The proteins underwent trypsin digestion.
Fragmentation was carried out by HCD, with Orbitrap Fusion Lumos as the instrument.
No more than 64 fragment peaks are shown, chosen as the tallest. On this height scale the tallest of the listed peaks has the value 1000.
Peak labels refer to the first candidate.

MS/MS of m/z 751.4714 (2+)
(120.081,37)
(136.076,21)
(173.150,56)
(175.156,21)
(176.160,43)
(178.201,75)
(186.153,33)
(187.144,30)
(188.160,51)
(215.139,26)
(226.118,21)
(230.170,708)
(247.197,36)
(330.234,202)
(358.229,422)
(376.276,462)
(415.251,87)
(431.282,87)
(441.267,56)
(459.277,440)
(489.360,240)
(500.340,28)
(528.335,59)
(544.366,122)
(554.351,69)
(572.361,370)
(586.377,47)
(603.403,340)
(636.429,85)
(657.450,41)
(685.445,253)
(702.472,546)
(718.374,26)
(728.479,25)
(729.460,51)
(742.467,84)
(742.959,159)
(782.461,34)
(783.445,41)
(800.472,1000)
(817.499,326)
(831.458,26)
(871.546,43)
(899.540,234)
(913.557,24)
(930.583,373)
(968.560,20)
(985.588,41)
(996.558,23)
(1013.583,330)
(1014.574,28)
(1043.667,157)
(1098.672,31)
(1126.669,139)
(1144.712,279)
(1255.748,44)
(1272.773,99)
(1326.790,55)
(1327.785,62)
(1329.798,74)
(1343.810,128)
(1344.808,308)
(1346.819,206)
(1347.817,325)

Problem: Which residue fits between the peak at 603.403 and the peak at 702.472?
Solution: The interval measures 99.069 and matches valine (V), residue mass 99.068.

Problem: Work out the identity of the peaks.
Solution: 187.14 int(TI-CO) | 215.14 int(TI) | 230.17 intact tag | 330.23 a1 | 358.23 b1 | 376.28 y1 | 431.28 a2 | 441.27 b2-H2O | 459.28 b2 | 489.36 y2 | 544.37 a3 | 554.35 b3-H2O | 572.36 b3 | 586.38 y3-NH3 | 603.40 y3 | 657.45 a4 | 685.45 b4 | 702.47 y4 | 742.47 precursor-H2O++ | 742.96 precursor-NH3++ | 782.46 b5-H2O | 783.45 b5-NH3 | 800.47 b5 | 817.50 y5 | 871.55 a6 | 899.54 b6 | 913.56 y6-NH3 | 930.58 y6 | 985.59 a7 | 996.56 b7-NH3 | 1013.58 b7 | 1043.67 y7 | 1098.67 a8 | 1126.67 b8 | 1144.71 y8

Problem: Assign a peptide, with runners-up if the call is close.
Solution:
  [TMT6plex]-QTILDVNLK[TMT6plex], near certain

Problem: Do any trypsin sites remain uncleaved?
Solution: None were missed.

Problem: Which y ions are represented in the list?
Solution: y1, y2, y3, y4, y5, y6, y7 and y8.

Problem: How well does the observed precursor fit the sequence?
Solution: Referenced to the computed m/z of 751.4713, the error is +0.1 ppm.

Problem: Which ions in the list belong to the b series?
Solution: b1, b2, b3, b4, b5, b6, b7 and b8.